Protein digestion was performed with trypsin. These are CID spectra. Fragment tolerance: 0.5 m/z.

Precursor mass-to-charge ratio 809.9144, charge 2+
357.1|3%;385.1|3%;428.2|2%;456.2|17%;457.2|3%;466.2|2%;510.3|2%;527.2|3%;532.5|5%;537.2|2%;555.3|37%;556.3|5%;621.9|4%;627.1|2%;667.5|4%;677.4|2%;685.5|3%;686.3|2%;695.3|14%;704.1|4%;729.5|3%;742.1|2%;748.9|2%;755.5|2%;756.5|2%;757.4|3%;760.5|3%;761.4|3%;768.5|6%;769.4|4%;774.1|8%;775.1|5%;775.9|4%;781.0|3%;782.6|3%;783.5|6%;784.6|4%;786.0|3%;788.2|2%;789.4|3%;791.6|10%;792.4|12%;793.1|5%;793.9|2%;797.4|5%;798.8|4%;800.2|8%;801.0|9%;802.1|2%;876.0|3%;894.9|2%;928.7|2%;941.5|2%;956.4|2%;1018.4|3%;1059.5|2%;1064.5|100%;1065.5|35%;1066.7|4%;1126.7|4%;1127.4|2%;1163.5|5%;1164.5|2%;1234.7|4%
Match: DAVVAVPPYFGQAER (prob. 0.90)
Cleavages seen: 4 of 14
Order not fixed by the main ion series: D1-V4, P7-F10, G11-R15
Peak annotations: 385.1 [b4] | 428.2 [a5] | 456.2 [b5] | 457.2 [b5 M+1] | 527.2 [a6] | 537.2 [b6-H2O] | 555.3 [b6] | 556.3 [b6 M+1] | 801.0 [p-H2O++] | 1059.5 [b10] | 1064.5 [y9] | 1065.5 [y9 M+1] | 1163.5 [y10] | 1164.5 [y10 M+1] | 1234.7 [y11]